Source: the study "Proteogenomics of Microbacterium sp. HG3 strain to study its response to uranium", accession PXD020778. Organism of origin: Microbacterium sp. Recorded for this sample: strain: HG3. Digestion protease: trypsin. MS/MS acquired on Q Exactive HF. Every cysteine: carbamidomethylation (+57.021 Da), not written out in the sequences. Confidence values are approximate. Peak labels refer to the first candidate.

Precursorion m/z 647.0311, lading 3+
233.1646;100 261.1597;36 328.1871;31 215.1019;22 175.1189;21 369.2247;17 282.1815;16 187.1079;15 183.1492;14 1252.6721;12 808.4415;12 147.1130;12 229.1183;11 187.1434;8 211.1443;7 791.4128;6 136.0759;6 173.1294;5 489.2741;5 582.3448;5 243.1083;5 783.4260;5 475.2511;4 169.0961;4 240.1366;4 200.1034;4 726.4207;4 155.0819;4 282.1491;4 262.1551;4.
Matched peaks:
* 175.1189 = y1 +R
* 369.2247 = y3 +PP
* 582.3448 = y5 +GR
* 808.4415 = y7 +PE
* 1252.6721 = y11
* 783.4260 = y14^2 +DVV
* 261.1597 = b2 +FI
* 489.2741 = b4 +LD
* 791.4128 = y7-17
* 233.1646 = a2
* 183.1492 = internal-PL-28
* 187.1079 = internal-DV-28
* 211.1443 = internal-PL
* 215.1019 = internal-DV
* 229.1183 = internal-LD
* 282.1815 = internal-PLA
* 328.1871 = internal-LDV
* 136.0759 = Imm-Y
ID: FILDVVPLAYPEGRPPR (0.99)
Mods: none | Chemical formula: C92H143N23O23 | Error: -0.6 ppm | Matched intensity: 85% | Cleavages seen: 8 of 16 | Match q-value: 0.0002